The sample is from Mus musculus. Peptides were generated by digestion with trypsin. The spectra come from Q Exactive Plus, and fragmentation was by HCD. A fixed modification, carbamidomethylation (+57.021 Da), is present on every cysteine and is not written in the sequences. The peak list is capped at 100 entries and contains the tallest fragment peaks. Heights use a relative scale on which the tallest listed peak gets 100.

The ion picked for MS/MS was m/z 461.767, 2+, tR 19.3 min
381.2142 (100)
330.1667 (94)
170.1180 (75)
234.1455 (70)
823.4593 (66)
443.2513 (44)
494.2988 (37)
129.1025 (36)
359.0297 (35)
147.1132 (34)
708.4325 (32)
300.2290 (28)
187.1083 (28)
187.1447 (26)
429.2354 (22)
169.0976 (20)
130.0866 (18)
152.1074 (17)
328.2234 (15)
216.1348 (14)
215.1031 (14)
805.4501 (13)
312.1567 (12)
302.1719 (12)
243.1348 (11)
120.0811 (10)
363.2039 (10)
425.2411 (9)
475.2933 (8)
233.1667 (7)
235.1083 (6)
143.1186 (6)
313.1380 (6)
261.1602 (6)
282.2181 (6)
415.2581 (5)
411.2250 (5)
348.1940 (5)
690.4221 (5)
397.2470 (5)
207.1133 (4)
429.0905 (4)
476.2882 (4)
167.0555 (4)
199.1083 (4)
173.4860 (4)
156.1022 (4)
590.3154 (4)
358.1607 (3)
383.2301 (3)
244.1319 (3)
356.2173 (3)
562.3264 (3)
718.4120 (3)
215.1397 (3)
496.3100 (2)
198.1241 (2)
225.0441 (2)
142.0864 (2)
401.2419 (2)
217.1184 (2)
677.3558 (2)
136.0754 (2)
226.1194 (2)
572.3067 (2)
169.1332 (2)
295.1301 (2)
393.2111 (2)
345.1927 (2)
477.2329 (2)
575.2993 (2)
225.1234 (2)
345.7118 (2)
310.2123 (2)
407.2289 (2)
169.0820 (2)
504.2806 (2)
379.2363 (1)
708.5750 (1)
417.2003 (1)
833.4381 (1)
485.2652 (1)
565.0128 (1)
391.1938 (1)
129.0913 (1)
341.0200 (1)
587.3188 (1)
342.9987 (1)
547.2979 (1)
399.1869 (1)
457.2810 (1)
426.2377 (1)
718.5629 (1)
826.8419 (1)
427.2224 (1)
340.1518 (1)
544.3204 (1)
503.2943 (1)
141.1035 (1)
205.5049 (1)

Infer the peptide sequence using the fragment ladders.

The precursor has m/z 461.767 and charge 2+, which gives a neutral mass of 921.519 Da.

y series, reading in from the C-terminus, initial value water plus a proton (19.018):
y1 147.1132: +128.0954 = K
y2 234.1455: +87.0323 = S
y3 381.2142: +147.0687 = F
y4 494.2988: +113.0846 = L/I
y ion 708.4325: +214.1337 = maybe L/I + T; order not shown
y ion 823.4593: +115.0268 = D
End of the y ladder to MH+: 99.07 = V

Start at 1.007 (a proton) and follow the b series from the N-terminus:
b2 215.1031: +214.0958 = maybe D + V; order not shown
b ion 429.2354: +214.1323 = maybe L/I + T; order not shown

Partial sequence: VD<gap 214.1323>LFSK. Read L as L or I.

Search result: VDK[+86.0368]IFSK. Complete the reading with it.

214.1323: K[+86.0368], 214.132 by calculation
Calculated mass 921.517 Da; observed 921.519 Da.

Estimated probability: 90%
Annotated peaks: 120.0811 is imm. F; 129.1025 is y1-H2O; 130.0866 is y1-NH3; 147.1132 is y1; 187.1083 is a2; 207.1133 is int(FS-CO); 215.1031 is b2; 216.1348 is y2-H2O; 217.1184 is y2-NH3; 233.1667 is int(IF-CO); 234.1455 is y2; 235.1083 is int(FS); 261.1602 is int(IF); 300.2290 is int(K[+86.0368]I-CO); 302.1719 is int(DK[+86.0368]-CO); 328.2234 is int(K[+86.0368]I); 330.1667 is int(DK[+86.0368]); 345.7118 is y5-H2O++; 348.1940 is int(IFS); 363.2039 is y3-H2O; 381.2142 is y3; 401.2419 is a3; 411.2250 is b3-H2O; 429.2354 is b3; 443.2513 is int(DK[+86.0368]I); 475.2933 is int(K[+86.0368]IF); 476.2882 is y4-H2O; 494.2988 is y4; 562.3264 is int(K[+86.0368]IFS); 690.4221 is y5-H2O; 708.4325 is y5; 805.4501 is y6-H2O; 823.4593 is y6